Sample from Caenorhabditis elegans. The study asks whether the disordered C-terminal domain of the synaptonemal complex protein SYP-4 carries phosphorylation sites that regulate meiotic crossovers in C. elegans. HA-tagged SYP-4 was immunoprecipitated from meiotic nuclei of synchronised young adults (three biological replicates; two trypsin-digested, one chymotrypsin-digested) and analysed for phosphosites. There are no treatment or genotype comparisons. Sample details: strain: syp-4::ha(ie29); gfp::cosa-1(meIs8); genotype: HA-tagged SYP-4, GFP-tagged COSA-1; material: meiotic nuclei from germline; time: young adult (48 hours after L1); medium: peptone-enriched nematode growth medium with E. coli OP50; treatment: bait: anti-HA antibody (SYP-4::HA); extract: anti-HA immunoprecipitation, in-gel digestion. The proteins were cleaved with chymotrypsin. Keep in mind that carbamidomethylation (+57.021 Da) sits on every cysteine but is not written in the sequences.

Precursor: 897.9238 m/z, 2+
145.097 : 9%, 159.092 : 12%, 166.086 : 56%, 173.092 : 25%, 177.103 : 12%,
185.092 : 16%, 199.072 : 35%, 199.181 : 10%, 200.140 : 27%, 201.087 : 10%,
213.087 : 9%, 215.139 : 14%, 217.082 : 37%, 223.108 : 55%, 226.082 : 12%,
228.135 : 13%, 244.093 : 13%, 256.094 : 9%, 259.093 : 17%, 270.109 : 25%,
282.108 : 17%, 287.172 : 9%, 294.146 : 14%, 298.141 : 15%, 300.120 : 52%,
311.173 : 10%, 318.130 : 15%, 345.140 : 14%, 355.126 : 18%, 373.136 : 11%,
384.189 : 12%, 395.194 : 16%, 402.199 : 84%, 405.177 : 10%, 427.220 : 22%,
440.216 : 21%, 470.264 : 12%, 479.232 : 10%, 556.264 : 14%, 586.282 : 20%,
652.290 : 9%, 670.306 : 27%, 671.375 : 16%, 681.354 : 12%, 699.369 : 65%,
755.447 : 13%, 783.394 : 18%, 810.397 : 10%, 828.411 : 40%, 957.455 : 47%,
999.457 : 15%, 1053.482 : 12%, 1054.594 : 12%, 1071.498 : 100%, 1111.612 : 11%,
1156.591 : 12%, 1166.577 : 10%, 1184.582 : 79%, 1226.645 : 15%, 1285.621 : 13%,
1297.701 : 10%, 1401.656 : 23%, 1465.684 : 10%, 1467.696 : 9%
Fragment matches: [(1071.498, "b10"), (402.199, "b4"), (1184.582, "b11"), (699.369, "b7"), (166.086, "y1"), (223.108, "y2"), (300.120, "int(SDP)"), (957.455, "b9"), (828.411, "b8"), (217.082, "int(TD)"), (199.072, "int(TD-H2O)"), (670.306, "int(PSIEEN)"), (200.140, "b2"), (173.092, "int(TA)"), (427.220, "int(PSIE)"), (586.282, "b6"), (355.126, "int(EEN-H2O)"), (282.108, "int(SDP-H2O)"), (259.093, "int(EE)"), (185.092, "int(PS)"), (395.194, "y4"), (671.375, "a7"), (318.130, "int(TDT)"), (556.264, "int(PSIEE)"), (294.146, "y3"), (345.140, "int(DTAG)"), (215.139, "int(LT)"), (244.093, "int(EN)"), (1285.621, "b12"), (228.135, "int(NL)"), (384.189, "b4-H2O"), (226.082, "int(EN-H2O)"), (1156.591, "a11"), (1053.482, "b10-H2O"), (681.354, "b7-H2O"), (373.136, "int(EEN)"), (479.232, "b9^2"), (810.397, "b8-H2O"), (1166.577, "b11-H2O"), (287.172, "b3"), (213.087, "int(DP)"), (145.097, "int(TA-CO)")]
Best hit: KASDPSIEENLTDTAGF
Match confidence: high
Other contenders: none
Modifications: none
Formula: C76H119N19O31
Error: +0.6 ppm
Share of listed intensity explained: 79%
Observed mass: 1793.833 Da
Order taken from the database: K1-A2, P5-S6